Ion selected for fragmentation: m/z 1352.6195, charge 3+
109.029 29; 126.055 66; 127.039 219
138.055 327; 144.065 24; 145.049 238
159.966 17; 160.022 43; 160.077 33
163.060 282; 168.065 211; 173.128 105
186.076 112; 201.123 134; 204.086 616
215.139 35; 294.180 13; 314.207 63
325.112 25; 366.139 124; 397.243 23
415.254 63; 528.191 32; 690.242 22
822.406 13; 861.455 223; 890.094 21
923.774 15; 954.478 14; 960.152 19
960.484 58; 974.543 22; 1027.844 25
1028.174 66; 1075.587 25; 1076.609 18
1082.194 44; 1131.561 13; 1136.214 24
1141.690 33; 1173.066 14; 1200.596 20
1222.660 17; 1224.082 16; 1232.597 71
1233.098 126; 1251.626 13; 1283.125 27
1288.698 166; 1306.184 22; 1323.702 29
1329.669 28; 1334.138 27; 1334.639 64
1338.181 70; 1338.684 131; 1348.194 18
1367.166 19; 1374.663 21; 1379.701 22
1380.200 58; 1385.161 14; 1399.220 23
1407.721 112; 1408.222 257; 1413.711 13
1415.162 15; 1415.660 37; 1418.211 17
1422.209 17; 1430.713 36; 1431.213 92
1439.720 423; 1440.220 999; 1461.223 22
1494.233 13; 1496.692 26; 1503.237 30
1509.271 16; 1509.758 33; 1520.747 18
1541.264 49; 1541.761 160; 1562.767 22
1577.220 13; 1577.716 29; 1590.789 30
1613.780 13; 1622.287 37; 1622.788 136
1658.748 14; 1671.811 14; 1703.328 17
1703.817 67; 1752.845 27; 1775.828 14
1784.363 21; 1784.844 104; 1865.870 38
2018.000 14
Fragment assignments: y2 = 294.18; y7 = 861.46; y8 = 974.54; y9 = 1075.59; y10 = 1222.66; y11 = 1323.70; b2 = 201.12; b3 = 314.21; b4 = 415.25; y21-NH3++ = 1173.07; b4-H2O = 397.24; b13-H2O = 1334.64; a2 = 173.13; ox HexNAc fragment = 138.06; ox HexNAc fragment = 144.07; ox HexNAc-2H2O = 168.07; ox HexNAc-H2O = 186.08; ox HexNAc = 204.09; ox HexHexNAc = 366.14; ox Hex2HexNAc = 528.19; Y1+++ = 960.15; Y2+++ = 1027.84; Y0++ = 1338.18; Y1++ = 1439.72; Y2++ = 1541.26; Y3++ = 1622.29; Y4++ = 1703.33; Y1+++ 13C = 960.48; Y2+++ 13C = 1028.17; Y0++ 13C = 1338.68; Y1++ 13C = 1440.22; Y2++ 13C = 1541.76; Y3++ 13C = 1622.79; Y4++ 13C = 1703.82
Rank 1: TVLTPATNHM(+15.99)GN(+1378.48)VTFTIPANREFK as its M+2 isotope
Estimated confidence: highly likely, 90%
Next best: nothing close
Molecular formula: C170H273N35O76S; Calculated mass: 4052.8294 Da; Matched intensity: 60%; From protein: Complement C3 (C3, P01024); Residues the ladder does not order: T1-V2, P5-V13, P18-E22, F23-K24

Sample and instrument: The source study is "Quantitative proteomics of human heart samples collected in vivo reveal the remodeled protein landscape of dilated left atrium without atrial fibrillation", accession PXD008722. Sample origin: Homo sapiens. The proteins underwent trypsin digestion. The fragmentation method was HCD, and the measurements were made on Q Exactive.